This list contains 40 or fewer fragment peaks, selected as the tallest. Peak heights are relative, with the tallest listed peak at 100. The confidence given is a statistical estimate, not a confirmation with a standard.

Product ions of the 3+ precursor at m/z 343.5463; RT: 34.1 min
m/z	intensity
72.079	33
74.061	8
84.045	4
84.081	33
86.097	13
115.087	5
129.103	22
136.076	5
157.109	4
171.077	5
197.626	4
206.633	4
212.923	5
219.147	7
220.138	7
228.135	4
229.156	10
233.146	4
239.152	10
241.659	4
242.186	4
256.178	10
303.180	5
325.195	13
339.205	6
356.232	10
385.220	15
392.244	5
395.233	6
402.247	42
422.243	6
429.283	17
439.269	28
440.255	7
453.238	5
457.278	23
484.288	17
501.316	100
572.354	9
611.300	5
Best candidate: KLNTAVRQV (99%)
Error: +3.1 ppm | Intensity explained: 75% | Protein match: Lysine-specific histone demethylase 1A (KDM1A, O60341) | Protein positions: 585-593 | Residues the ladder does not order: K1-L2, Q8-V9
Identified fragments: 72.079 immonium V | 74.061 immonium T | 84.045 immonium Q-NH3 | 84.081 immonium K-NH3 | 86.097 immonium L/I | 220.138 b_4-H2O++ | 228.135 y_2-H2O | 242.186 b_2 | 256.178 internal VR | 339.205 b_3-NH3 | 356.232 b_3 | 385.220 y_3-NH3 | 392.244 b_7++ | 402.247 y_3 | 429.283 a_4 | 439.269 b_4-H2O | 440.255 b_4-NH3 | 457.278 b_4 | 484.288 y_4-NH3 | 501.316 y_4 | 572.354 y_5

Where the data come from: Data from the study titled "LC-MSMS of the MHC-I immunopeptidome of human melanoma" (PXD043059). The sample was sourced from Homo sapiens. Experimental condition: extract: MHC class I immunoprecipitated peptides. Note that the peptides were measured with no protease digestion. The instrument used was orbitrap.